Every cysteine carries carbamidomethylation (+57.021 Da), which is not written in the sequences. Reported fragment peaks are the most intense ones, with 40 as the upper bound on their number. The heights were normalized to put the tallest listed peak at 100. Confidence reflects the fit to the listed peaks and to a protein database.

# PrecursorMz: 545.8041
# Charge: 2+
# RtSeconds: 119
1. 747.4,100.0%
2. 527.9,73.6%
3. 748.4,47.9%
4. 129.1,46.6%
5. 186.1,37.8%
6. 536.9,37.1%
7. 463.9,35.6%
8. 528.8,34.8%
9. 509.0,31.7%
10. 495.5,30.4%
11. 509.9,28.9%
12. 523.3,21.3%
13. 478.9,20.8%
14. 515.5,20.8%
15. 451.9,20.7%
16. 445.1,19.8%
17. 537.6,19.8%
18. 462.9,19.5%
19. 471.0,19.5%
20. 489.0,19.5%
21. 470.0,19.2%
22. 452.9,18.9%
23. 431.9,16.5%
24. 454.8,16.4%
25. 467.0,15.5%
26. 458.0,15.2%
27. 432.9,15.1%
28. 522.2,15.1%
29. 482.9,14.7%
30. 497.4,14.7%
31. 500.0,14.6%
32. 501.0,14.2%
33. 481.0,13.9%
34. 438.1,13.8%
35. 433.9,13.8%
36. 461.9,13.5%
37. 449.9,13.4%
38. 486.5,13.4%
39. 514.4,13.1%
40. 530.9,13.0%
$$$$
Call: ASGKPKPSYR, 0.98
PTMs: none | Molecular formula: C48H79N15O14 | Precursor mass error: +0.5 ppm | Matched intensity: 22% | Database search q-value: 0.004 | Species: Homo sapiens | Measured neutral mass: 1089.594 Da
Identified fragments: {"y8^2": 467.0, "y4": 522.2, "precursor-H2O^2": 536.9, "y6": 747.4, "y6 13C": 748.4}

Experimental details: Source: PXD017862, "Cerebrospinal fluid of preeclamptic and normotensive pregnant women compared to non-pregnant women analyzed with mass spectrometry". Sample origin: Homo sapiens. Sample conditions: material: cerebrospinal fluid; clinical group: preeclampsia. The protease used was trypsin. Spectrometer: Orbitrap Fusion Lumos. The fragment scans are low resolution (about ±0.5 m/z).